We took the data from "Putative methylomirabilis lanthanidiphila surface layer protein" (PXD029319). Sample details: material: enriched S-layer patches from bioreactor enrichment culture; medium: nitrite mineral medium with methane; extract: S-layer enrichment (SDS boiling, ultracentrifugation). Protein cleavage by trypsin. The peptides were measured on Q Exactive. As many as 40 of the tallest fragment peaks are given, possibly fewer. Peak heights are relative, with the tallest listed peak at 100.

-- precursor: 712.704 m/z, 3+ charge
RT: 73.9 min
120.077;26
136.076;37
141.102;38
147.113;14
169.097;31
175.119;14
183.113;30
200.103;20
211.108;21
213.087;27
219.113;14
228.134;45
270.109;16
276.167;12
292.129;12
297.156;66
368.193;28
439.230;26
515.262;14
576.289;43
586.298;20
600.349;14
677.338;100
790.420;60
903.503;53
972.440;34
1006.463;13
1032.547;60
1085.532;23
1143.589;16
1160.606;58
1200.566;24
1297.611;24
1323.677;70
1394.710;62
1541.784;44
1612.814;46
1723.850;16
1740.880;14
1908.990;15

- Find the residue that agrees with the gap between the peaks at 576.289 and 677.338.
  It works out to 101.049, which fits threonine (T) (residue mass 101.048).

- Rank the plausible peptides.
  INPAQAFAYQELITHYTR - confident, 99%

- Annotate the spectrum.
  136.076 immonium Y
141.102 internal PA-CO
169.097 internal PA
175.119 y1
200.103 internal AQ
211.108 b2-NH3
219.113 internal AF
228.134 b2
276.167 y2
292.129 internal YQ
297.156 internal PAQ
368.193 internal PAQA
439.230 y3
515.262 internal ITHY
576.289 y4
586.298 internal PAQAFA
677.338 y5
790.420 y6
903.503 y7
1032.547 y8
1143.589 y9-NH3
1160.606 y9
1323.677 y10
1394.710 y11
1541.784 y12
1612.814 y13
1723.850 y14-NH3
1740.880 y14